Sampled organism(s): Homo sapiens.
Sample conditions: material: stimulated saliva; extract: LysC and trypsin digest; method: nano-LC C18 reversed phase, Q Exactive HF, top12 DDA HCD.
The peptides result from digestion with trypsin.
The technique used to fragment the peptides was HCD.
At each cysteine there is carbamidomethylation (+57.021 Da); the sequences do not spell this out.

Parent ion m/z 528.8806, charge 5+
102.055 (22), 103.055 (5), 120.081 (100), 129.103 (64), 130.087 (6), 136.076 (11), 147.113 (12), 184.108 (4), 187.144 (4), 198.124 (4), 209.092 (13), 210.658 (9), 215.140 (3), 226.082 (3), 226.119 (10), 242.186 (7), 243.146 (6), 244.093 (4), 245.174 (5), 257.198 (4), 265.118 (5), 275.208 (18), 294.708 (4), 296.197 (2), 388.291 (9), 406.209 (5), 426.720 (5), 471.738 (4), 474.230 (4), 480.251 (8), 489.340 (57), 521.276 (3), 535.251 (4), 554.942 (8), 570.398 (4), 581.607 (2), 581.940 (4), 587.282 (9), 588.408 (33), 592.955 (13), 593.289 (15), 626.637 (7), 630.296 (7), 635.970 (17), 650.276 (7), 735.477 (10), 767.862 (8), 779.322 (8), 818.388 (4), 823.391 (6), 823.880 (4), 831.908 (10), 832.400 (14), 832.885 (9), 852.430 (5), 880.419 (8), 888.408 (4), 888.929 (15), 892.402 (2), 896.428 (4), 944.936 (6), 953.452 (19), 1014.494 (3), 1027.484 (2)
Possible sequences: {"NKYEDEINKRTAAENEFVTLKK": "99%"}
Modified residues: none | Monoisotopic mass: 2639.3555 Da | Mass error: +4.2 ppm | Neutral mass: 2639.367 Da | Order taken from the database: N1-K2, N8-E14
Interpreted peaks: Imm-F 120.081, y1-H2O 129.103, y4 489.340, y5 588.408, Imm-E 102.055, b16^2+ 953.452, y2 275.208, b16^3+ 635.970, b15^3+ isotope 593.289, b15^2+ 888.929, b15^3+ 592.955, y1 147.113, Imm-Y 136.076, y6 735.477, b14^2+ 831.908, b2-NH3 226.119, y3 388.291, b14^3+ 554.942, b6 779.322, b15-NH3^2+ 880.419, internal LK 242.186, b5 650.276, b16-NH3^2+ 944.936, y1-NH3 130.087, b2 243.146, b14-NH3^2+ 823.391, y4^2+ 245.174, b3 406.209, y2-H2O 257.198, internal EN 244.093, internal TL-CO 187.144, b4 535.251, y5^2+ 294.708, y5-H2O 570.398, internal EN-H2O 226.082, internal TL 215.140, b7 892.402